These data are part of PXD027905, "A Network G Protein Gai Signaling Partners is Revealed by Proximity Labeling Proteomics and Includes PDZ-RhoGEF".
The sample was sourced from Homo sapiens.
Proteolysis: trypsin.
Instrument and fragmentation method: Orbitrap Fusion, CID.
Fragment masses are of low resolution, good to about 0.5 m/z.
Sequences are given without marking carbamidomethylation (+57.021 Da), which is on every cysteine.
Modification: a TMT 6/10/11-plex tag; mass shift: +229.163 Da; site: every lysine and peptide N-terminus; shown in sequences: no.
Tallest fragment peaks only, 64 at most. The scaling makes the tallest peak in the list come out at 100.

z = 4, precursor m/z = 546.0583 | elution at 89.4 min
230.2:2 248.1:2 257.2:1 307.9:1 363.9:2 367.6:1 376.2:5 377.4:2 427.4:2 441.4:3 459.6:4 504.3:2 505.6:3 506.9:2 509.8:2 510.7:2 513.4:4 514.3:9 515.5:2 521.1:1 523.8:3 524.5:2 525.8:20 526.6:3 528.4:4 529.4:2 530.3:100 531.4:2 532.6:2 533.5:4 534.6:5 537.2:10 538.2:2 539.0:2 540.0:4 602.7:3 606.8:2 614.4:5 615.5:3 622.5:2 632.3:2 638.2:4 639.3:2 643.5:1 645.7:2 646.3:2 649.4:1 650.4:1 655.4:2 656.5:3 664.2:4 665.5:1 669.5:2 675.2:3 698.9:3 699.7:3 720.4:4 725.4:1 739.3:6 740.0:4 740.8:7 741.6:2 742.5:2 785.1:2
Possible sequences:
* FKM(+15.99)PSM(+15.99)NIQTHK (0.90)
PTMs: oxidation on M3 and oxidation on M6
Molecular formula: C88[13C]12H164N21[15N]3O25S2
Monoisotopic mass: 2180.2055 Da
Error: -0.6 ppm
Bonds covered: 4 of 11
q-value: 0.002
Species: Homo sapiens
Annotation:
230.2 2 unknown
248.1 2 unknown
257.2 1 unknown
307.9 1 unknown
363.9 2 unknown
367.6 1 unknown
376.2 5 y1
377.4 2 unknown
427.4 2 unknown
441.4 3 unknown
459.6 4 unknown
504.3 2 unknown
505.6 3 unknown
506.9 2 unknown
509.8 2 unknown
510.7 2 unknown
513.4 4 y2
514.3 9 unknown
515.5 2 unknown
521.1 1 unknown
523.8 3 unknown
524.5 2 unknown
525.8 20 unknown
526.6 3 unknown
528.4 4 unknown
529.4 2 unknown
530.3 100 unknown
531.4 2 unknown
532.6 2 unknown
533.5 4 unknown
534.6 5 unknown
537.2 10 unknown
538.2 2 unknown
539.0 2 unknown
540.0 4 unknown
602.7 3 unknown
606.8 2 unknown
614.4 5 y3
615.5 3 unknown
622.5 2 unknown
632.3 2 unknown
638.2 4 unknown
639.3 2 unknown
643.5 1 unknown
645.7 2 unknown
646.3 2 unknown
649.4 1 unknown
650.4 1 unknown
655.4 2 unknown
656.5 3 unknown
664.2 4 unknown
665.5 1 unknown
669.5 2 unknown
675.2 3 unknown
698.9 3 unknown
699.7 3 unknown
720.4 4 b8(2+)
725.4 1 unknown
739.3 6 unknown
740.0 4 unknown
740.8 7 unknown
741.6 2 unknown
742.5 2 unknown
785.1 2 unknown